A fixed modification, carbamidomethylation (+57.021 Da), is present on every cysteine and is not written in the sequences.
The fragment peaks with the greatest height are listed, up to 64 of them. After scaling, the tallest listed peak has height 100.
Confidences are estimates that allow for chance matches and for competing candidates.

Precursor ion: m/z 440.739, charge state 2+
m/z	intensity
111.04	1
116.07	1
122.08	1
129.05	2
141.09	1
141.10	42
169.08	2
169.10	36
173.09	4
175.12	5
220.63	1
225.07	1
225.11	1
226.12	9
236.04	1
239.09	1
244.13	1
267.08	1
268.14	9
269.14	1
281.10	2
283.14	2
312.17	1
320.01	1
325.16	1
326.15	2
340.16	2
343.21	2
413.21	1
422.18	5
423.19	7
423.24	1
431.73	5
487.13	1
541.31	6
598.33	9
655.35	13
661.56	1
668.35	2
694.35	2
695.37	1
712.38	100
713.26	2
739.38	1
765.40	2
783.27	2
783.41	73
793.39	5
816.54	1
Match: PAGGGTPPAR (0.99)
Modified residues: none
Formula: C37H61N13O12
Calculated monoisotopic mass: 879.4563 Da
Explained intensity: 81%
Backbone bonds with an ion: 7 of 9
From protein: Voltage-dependent L-type calcium channel subunit beta-1 (CACNB1, Q02641)
Position in protein: 535-544
Neutral mass: 879.463 Da
Peak identities: {"y1": 175.12, "y3": 343.21, "y5": 541.31, "y6": 598.33, "y7": 655.35, "y8": 712.38, "y9": 783.41, "b2": 169.10, "b3": 226.12, "b4": 283.14, "b5": 340.16, "y9-H2O": 765.40, "a2": 141.10, "a5": 312.17, "parent-H2O²⁺": 431.73}

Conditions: This one is from Homo sapiens. Which fragmentation method? HCD.